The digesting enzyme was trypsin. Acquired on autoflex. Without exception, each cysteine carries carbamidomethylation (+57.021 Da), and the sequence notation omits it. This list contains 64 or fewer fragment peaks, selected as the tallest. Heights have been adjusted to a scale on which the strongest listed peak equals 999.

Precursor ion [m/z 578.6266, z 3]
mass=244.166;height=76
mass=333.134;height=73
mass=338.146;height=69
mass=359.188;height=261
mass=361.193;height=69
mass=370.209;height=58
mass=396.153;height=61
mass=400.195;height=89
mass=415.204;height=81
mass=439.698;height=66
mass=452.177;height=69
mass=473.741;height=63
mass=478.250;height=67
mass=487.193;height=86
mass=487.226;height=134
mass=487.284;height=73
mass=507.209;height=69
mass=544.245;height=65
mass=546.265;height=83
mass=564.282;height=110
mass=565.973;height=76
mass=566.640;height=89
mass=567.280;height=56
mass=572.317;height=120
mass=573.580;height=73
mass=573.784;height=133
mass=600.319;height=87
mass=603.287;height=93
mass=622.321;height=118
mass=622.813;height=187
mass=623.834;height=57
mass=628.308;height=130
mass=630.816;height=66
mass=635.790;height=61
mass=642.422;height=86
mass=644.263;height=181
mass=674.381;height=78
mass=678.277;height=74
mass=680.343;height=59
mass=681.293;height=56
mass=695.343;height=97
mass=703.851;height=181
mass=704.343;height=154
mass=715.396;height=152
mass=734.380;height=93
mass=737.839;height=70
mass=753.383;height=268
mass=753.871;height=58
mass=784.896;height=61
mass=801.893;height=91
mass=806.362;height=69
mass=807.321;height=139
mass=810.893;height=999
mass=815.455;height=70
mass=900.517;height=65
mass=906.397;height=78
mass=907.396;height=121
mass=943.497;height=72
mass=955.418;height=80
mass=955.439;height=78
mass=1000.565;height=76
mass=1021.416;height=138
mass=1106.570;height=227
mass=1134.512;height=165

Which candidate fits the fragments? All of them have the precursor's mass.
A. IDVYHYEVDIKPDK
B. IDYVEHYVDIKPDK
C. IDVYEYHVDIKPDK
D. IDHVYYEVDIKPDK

Answer: A
b and y ion matches: 11 for A, 7 for B, 8 for C and 9 for D.

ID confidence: high, 99%
Interpreted peaks: 359.188 -> y3+, 400.195 -> internal-VYH, 487.284 -> y4+, 507.209 -> internal-YEVD, 622.321 -> y10++, 628.308 -> b5+, 695.343 -> y11-NH3++, 703.851 -> y11++, 715.396 -> y6+, 753.383 -> y12++, 801.893 -> y13-H2O++, 810.893 -> y13++, 943.497 -> y8+, 1106.570 -> y9+, 1134.512 -> b9+